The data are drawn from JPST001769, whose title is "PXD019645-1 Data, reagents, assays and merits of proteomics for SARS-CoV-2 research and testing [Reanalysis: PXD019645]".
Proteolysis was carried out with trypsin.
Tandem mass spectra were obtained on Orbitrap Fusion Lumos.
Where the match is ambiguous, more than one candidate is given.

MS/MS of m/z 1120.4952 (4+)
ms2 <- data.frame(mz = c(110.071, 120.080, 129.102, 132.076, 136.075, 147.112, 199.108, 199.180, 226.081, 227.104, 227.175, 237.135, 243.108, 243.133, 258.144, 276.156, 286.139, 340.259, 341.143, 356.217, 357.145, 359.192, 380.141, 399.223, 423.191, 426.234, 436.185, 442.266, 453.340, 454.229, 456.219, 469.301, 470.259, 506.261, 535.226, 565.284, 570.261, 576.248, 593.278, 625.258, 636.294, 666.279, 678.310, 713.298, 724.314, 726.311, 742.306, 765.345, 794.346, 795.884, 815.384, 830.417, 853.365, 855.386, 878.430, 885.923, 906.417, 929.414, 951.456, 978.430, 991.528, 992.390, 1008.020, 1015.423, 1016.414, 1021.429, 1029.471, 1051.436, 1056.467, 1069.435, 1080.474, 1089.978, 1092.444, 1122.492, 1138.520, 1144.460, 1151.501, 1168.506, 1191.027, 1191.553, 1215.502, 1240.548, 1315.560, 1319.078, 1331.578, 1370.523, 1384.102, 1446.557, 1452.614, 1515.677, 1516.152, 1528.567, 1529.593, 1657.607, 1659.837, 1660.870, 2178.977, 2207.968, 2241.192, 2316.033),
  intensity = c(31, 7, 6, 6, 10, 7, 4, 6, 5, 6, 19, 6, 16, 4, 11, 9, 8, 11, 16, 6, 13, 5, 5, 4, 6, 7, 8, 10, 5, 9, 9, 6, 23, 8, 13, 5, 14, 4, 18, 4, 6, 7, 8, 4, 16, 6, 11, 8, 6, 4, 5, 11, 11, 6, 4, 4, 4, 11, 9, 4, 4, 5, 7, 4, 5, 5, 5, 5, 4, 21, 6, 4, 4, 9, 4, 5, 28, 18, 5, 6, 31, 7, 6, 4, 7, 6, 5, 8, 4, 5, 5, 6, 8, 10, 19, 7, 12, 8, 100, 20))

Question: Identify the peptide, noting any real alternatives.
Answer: NQNVHMESEVYDTPENIVHGSGSQLFDHVAEC(cam)LGDFM(ox)EK
P(correct): 99%

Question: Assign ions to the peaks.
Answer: {"H immonium": 110.071, "F immonium": 120.080, "y1-H2O": 129.102, "Y immonium": 136.075, "y1": 147.112, "b2-NH3": 226.081, "b2": 243.108, "y2-H2O": 258.144, "y2": 276.156, "internal LGD": 286.139, "internal PEN": 341.143, "b3": 357.145, "y3-CH4SO": 359.192, "y3": 423.191, "internal PENI": 454.229, "b4": 456.219, "y4-CH4SO": 506.261, "b9 2+": 535.226, "a5": 565.284, "y4": 570.261, "b5-NH3": 576.248, "b5": 593.278, "b11 2+": 666.279, "y6-CH4SO": 678.310, "b6": 724.314, "y12 2+": 726.311, "y6": 742.306, "b20 3+": 765.345, "b21 3+": 794.346, "b7": 853.365, "y7": 855.386, "y8": 1015.423, "b9-H2O": 1051.436, "b9": 1069.435, "b20-H2O 2+": 1138.520, "y9": 1144.460, "y10-CH4SO": 1151.501, "b10": 1168.506, "b21 2+": 1191.027, "y10": 1215.502, "b11": 1331.578, "y20-CH4SO": 2178.977, "y21-CH4SO": 2316.033}

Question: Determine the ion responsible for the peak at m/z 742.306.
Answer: The m/z 742.306 peak is y6, meaning the last 6 residues (GDFMEK), charge 1+.

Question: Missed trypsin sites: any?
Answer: None were missed.

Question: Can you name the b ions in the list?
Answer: b2, b3, b4, b5, b6, b7, b9, b10, b11, b20 and b21.

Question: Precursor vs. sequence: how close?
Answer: Taking 1120.4954 as the calculated m/z, the error equals -0.2 ppm.